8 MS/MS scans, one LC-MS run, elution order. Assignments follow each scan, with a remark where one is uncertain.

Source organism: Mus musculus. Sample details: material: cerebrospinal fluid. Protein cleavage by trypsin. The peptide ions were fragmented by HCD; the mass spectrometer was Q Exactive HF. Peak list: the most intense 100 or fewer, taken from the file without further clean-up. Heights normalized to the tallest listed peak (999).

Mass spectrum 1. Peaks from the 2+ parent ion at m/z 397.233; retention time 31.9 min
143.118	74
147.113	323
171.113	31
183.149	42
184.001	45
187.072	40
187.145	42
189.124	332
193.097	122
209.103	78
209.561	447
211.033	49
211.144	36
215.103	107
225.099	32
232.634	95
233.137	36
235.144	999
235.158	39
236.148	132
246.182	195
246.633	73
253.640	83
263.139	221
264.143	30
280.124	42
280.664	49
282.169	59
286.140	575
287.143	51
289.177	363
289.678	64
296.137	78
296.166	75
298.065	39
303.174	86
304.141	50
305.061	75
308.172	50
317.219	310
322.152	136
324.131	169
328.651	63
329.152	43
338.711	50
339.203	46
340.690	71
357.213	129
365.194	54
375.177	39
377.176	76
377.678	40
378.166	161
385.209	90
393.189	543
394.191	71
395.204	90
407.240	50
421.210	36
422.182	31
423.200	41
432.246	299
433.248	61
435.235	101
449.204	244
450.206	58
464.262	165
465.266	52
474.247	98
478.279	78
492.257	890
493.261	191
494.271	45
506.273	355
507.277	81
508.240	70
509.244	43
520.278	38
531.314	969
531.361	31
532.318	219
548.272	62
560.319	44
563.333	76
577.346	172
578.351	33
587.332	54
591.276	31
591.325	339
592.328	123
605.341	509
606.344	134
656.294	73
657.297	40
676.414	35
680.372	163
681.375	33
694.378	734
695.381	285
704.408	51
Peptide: IPSHAVVA (confidence 90%)
Fragment assignments: b6 at 605.341 | b5 at 506.273 | y2 at 189.124 | a6 at 577.346 | y7 at 680.372 | b6 isotope at 606.344 | b4 at 435.235 | b6++ at 303.174 | b5++ at 253.640 | b5 isotope at 507.277 | a5 at 478.279 | y7++ at 340.690 | b6-H2O at 587.332 | b7 at 704.408 | a4 at 407.240 | a2 at 183.149 | b2 at 211.144 | a7 at 676.414 | a6 isotope at 578.351 | y7 isotope at 681.375 | y2-H2O at 171.113

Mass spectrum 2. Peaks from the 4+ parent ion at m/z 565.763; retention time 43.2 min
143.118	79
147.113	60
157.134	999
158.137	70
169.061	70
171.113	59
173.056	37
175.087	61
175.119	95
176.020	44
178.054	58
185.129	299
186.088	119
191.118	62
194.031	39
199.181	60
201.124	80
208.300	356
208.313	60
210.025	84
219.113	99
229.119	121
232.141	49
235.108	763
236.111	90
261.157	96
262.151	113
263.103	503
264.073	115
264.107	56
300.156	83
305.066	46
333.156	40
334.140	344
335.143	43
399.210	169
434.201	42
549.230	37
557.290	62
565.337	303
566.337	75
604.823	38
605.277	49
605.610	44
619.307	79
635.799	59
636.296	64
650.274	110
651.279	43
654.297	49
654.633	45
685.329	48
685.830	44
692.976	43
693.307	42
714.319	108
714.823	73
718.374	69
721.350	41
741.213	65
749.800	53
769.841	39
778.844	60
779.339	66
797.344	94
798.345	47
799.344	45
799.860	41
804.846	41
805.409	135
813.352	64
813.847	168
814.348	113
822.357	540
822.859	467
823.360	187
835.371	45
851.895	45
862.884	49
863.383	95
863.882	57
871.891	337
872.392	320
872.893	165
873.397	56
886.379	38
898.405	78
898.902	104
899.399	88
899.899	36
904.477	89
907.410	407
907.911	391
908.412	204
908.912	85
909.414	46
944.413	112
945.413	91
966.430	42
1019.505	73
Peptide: unidentified

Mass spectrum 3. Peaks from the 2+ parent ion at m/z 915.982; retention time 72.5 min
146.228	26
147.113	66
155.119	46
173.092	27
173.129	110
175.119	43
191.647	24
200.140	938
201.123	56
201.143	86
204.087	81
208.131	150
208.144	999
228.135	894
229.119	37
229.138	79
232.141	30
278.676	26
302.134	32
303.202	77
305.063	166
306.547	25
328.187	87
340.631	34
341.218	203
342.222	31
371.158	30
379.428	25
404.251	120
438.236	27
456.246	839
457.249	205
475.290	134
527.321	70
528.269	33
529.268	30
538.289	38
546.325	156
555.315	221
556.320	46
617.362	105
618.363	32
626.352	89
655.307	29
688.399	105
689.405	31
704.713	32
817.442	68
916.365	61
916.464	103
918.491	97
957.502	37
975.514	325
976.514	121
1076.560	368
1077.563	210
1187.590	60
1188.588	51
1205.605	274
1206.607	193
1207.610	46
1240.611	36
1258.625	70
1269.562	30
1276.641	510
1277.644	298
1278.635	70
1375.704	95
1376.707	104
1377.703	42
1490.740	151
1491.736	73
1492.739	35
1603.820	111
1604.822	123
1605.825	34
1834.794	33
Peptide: [+57.0215]-AVLDVAETGTEAAAATGVK (confidence 65%); alternatively another sequence or form (confidence 35%)
Fragment assignments: a2 at 200.140 | b2 at 228.135 | b4 at 456.246 | y14 at 1276.641 | y12 at 1076.560 | y11 at 975.514 | y14 isotope at 1277.644 | y13 at 1205.605 | b5 at 555.315 | y12 isotope at 1077.563 | b4 isotope at 457.249 | b3 at 341.218 | y13 isotope at 1206.607 | y6 at 546.325 | y16 at 1490.740 | y5 at 475.290 | y17 isotope at 1604.822 | y11 isotope at 976.514 | y4 at 404.251 | y17 at 1603.820 | y7 at 617.362 | y8 at 688.399 | y15 isotope at 1376.707 | y10 at 918.491 | y15 at 1375.704 | b6 at 626.352 | int(VLD) at 328.187 | a2 isotope at 201.143 | b2 isotope at 229.138 | y3 at 303.202 | y16 isotope at 1491.736 | y14-H2O at 1258.625 | a5 at 527.321 | y9 at 817.442 | y1 at 147.113 | y13-H2O at 1187.590 | int(LD-CO) at 201.123 | y13-H2O isotope at 1188.588 | y13 2nd isotope at 1207.610 | b5 isotope at 556.320 | y15 2nd isotope at 1377.703 | int(LD) at 229.119 | y11-H2O at 957.502 | y16 2nd isotope at 1492.739 | y17 2nd isotope at 1605.825 | int(AET) at 302.134 | y7 isotope at 618.363 | y8 isotope at 689.405 | b3 isotope at 342.222 | b4-H2O at 438.236 | int(AT) at 173.092

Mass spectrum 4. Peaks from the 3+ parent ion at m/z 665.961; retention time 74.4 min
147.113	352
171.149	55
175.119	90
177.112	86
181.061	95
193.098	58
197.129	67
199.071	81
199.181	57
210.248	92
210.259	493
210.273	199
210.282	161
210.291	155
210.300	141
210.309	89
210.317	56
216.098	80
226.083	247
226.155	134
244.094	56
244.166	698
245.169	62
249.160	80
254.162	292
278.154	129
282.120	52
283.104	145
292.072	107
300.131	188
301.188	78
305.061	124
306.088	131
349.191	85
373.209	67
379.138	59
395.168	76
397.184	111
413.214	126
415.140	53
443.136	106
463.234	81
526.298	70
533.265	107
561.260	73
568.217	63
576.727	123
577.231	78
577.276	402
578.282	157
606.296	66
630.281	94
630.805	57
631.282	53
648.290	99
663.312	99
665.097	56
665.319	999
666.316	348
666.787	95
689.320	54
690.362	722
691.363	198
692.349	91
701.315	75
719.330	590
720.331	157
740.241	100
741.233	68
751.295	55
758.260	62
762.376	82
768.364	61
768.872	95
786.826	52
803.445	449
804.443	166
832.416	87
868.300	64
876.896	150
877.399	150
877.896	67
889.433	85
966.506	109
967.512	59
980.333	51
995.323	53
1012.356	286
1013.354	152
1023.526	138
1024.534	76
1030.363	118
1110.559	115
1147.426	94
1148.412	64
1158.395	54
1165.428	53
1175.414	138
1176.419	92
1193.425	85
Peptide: unknown

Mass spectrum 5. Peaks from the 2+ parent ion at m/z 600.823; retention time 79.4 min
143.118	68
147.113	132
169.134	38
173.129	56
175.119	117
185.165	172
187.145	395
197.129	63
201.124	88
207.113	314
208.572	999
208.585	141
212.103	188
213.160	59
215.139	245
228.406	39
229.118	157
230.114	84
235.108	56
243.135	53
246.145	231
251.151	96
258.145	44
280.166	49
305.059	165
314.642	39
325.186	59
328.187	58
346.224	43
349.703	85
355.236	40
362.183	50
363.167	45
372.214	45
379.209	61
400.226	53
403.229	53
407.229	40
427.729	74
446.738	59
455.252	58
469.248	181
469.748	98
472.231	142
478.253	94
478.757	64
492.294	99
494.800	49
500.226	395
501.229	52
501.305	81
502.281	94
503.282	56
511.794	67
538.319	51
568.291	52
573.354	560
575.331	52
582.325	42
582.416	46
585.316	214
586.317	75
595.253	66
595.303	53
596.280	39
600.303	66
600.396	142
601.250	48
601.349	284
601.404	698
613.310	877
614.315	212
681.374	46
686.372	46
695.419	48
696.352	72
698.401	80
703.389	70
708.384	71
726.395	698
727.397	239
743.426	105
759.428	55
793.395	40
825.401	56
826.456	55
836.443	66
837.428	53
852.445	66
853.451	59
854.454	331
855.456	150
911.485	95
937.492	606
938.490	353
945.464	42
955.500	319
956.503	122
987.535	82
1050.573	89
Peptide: SFQHLLQTLN (confidence 99%)
Fragment assignments: b5 at 613.310 | b6 at 726.395 | b8-H2O at 937.492 | b4 at 500.226 | b8-H2O isotope at 938.490 | b7 at 854.454 | b8 at 955.500 | a2 at 207.113 | b6 isotope at 727.397 | y2 at 246.145 | a5 at 585.316 | b5 isotope at 614.315 | b8-H2O++ at 469.248 | y2-NH3 at 229.118 | b7 isotope at 855.456 | a4 at 472.231 | b8 isotope at 956.503 | int(QHLL) at 492.294 | b8-H2O++ isotope at 469.748 | b8++ at 478.253 | b9-H2O at 1050.573 | a6 at 698.401 | a5 isotope at 586.317 | b7++ at 427.729 | b6-H2O at 708.384 | b7-H2O at 836.443 | b8++ isotope at 478.757 | int(QHL) at 379.209 | b2 at 235.108 | a7 at 826.456 | b7-NH3 at 837.428 | b5-H2O at 595.303 | b4 isotope at 501.229 | b3 at 363.167 | int(LLQ) at 355.236 | b5-NH3 at 596.280

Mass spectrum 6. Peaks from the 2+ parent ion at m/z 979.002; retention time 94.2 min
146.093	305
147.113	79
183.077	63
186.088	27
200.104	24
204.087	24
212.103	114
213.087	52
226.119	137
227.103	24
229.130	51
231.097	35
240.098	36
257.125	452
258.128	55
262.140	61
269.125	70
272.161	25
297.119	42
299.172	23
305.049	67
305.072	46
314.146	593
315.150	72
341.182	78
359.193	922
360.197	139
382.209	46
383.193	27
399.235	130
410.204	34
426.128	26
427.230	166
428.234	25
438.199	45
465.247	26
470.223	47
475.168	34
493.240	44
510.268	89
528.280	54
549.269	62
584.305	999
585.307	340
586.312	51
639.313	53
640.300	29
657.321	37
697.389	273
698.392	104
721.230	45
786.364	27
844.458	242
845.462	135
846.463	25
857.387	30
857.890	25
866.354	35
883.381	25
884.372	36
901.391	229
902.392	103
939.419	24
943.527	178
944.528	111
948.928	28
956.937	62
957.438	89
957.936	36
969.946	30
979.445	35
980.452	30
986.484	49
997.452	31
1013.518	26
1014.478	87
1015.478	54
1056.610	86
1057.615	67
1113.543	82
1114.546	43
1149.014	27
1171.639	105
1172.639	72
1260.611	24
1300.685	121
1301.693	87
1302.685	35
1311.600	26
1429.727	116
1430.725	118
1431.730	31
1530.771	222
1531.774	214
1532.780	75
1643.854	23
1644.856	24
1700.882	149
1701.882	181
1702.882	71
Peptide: [+57.0215]-AQGLTEEDIVFLPQPDK (confidence 40%); alternatively another sequence or form (confidence 60%)
Fragment assignments: y5 at 584.305 | y3 at 359.193 | b3 at 314.146 | b2 at 257.125 | y5 isotope at 585.307 | y6 at 697.389 | y7 at 844.458 | b8 at 901.391 | y13 at 1530.771 | y13 isotope at 1531.774 | y15 isotope at 1701.882 | y8 at 943.527 | b4 at 427.230 | y15 at 1700.882 | y3 isotope at 360.197 | int(PQ) at 226.119 | y7 isotope at 845.462 | a4 at 399.235 | y11 at 1300.685 | y12 isotope at 1430.725 | y12 at 1429.727 | y8 isotope at 944.528 | y10 at 1171.639 | y6 isotope at 698.392 | b8 isotope at 902.392 | b5-H2O at 510.268 | b9 at 1014.478 | y11 isotope at 1301.693 | y9 at 1056.610 | b10 at 1113.543 | y1 at 147.113 | y3-H2O at 341.182 | y13 2nd isotope at 1532.780 | b3 isotope at 315.150 | y10 isotope at 1172.639 | y15 2nd isotope at 1702.882 | y9 isotope at 1057.615 | y2 at 262.140 | b2 isotope at 258.128 | b9 isotope at 1015.478 | b5 at 528.280 | b6-H2O at 639.313 | int(PD) at 213.087 | y5 2nd isotope at 586.312 | a2 at 229.130 | a9 at 986.484 | y4-NH3 at 470.223 | int(PQPD) at 438.199 | b10 isotope at 1114.546 | b3-NH3 at 297.119 | b6 at 657.321 | b2-NH3 at 240.098 | b8-NH3 at 884.372 | int(TE) at 231.097 | int(TEED) at 475.168 | b4-NH3 at 410.204 | b9-NH3 at 997.452 | y12 2nd isotope at 1431.730 | b6-NH3 at 640.300 | int(QG) at 186.088 | b7 at 786.364 | y7 2nd isotope at 846.463 | b8-H2O at 883.381 | b4 isotope at 428.234 | int(GLT) at 272.161 | b11 at 1260.611 | y14 isotope at 1644.856 | y14 at 1643.854 | int(QGL) at 299.172

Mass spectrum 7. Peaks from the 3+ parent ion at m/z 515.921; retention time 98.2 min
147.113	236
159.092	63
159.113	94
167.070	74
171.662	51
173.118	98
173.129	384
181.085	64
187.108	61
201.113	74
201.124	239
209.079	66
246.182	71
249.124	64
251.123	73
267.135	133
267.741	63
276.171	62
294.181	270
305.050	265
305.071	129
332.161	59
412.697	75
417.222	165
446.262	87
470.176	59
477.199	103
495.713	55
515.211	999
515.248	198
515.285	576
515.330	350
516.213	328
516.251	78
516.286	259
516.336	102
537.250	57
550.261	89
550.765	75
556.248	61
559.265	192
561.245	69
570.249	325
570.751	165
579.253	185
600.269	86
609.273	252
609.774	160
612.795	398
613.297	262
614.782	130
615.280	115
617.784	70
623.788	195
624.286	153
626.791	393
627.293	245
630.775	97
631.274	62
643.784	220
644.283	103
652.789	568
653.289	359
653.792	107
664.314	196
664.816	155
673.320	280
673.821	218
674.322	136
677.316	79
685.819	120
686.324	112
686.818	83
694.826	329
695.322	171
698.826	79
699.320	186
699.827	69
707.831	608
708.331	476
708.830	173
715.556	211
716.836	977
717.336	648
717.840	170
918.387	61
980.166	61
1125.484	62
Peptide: LSVEALNSLTGEFK with a calcium ion in place of two protons (+37.947 Da) (unlocalised) (confidence 40%); alternatively another sequence or form (confidence 60%)
Fragment assignments: y13++ at 716.836 | y13++ isotope at 717.336 | y13-H2O++ at 707.831 | y13-H2O++ isotope at 708.331 | a2 at 173.129 | y12++ at 673.320 | y2 at 294.181 | b2 at 201.124 | y1 at 147.113 | y12++ isotope at 673.821 | y12-H2O++ at 664.314 | y11++ at 623.788 | y10++ at 559.265 | y13-H2O++ 2nd isotope at 708.830 | y13++ 2nd isotope at 717.840 | y12-H2O++ isotope at 664.816 | y11++ isotope at 624.286 | y12++ 2nd isotope at 674.322 | y11-H2O++ at 614.782 | y11-H2O++ isotope at 615.280 | y10-H2O++ at 550.261 | y10-H2O++ isotope at 550.765 | y2-H2O at 276.171

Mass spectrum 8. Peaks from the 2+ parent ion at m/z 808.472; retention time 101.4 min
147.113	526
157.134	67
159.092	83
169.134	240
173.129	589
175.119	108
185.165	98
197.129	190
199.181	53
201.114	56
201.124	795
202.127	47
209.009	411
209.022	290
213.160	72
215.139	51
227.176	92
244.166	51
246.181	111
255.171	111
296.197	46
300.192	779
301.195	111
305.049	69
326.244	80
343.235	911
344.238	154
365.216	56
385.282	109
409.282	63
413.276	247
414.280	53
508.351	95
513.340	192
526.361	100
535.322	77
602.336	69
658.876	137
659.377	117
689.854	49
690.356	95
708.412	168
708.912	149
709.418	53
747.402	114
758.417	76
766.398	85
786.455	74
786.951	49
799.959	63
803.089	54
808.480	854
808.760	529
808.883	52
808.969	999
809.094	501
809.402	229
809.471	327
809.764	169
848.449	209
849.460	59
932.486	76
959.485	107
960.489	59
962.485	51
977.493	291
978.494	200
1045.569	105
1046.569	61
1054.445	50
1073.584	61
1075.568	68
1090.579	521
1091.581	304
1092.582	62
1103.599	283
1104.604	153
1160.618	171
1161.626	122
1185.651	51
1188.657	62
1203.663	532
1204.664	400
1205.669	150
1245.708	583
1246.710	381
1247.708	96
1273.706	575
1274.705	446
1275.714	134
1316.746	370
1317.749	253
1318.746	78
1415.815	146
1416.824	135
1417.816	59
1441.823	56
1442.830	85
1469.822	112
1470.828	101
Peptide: TVVILIETPDGIPVK and a sodium ion in place of a proton (+21.982 Da), position not fixed by the fragments (confidence 90%)
Fragment assignments: y3 at 343.235 | b2 at 201.124 | b3 at 300.192 | a2 at 173.129 | a12 at 1245.708 | b12 at 1273.706 | y11 at 1203.663 | y1 at 147.113 | y10 at 1090.579 | b12 isotope at 1274.705 | y11 isotope at 1204.664 | a12 isotope at 1246.710 | y12 at 1316.746 | y10 isotope at 1091.581 | y9 at 977.493 | b10 at 1103.599 | y12 isotope at 1317.749 | b4 at 413.276 | int(PV-CO) at 169.134 | y8 at 848.449 | y9 isotope at 978.494 | y5 at 513.340 | int(PV) at 197.129 | b11 at 1160.618 | y13++ at 708.412 | y3 isotope at 344.238 | b10 isotope at 1104.604 | y11 2nd isotope at 1205.669 | y13++ isotope at 708.912 | y13 at 1415.815 | y12++ at 658.876 | y13 isotope at 1416.824 | b12 2nd isotope at 1275.714 | b11 isotope at 1161.626 | y12++ isotope at 659.377 | y7 at 747.402 | b14 at 1469.822 | b3 isotope at 301.195 | y2 at 246.181 | a4 at 385.282 | y9-H2O at 959.485 | b14 isotope at 1470.828 | b5 at 526.361 | int(VI-CO) at 185.165 | a12 2nd isotope at 1247.708 | b5-H2O at 508.351 | int(IL) at 227.176 | a14 isotope at 1442.830 | int(VIL) at 326.244 | y12 2nd isotope at 1318.746 | int(VI) at 213.160 | y11++ at 602.336 | parent-NH3++ at 799.959 | y10 2nd isotope at 1092.582 | y13 2nd isotope at 1417.816 | y9-H2O isotope at 960.489 | a14 at 1441.823 | y13++ 2nd isotope at 709.418 | b4 isotope at 414.280 | int(IL-CO) at 199.181 | y11-H2O at 1185.651 | b2 isotope at 202.127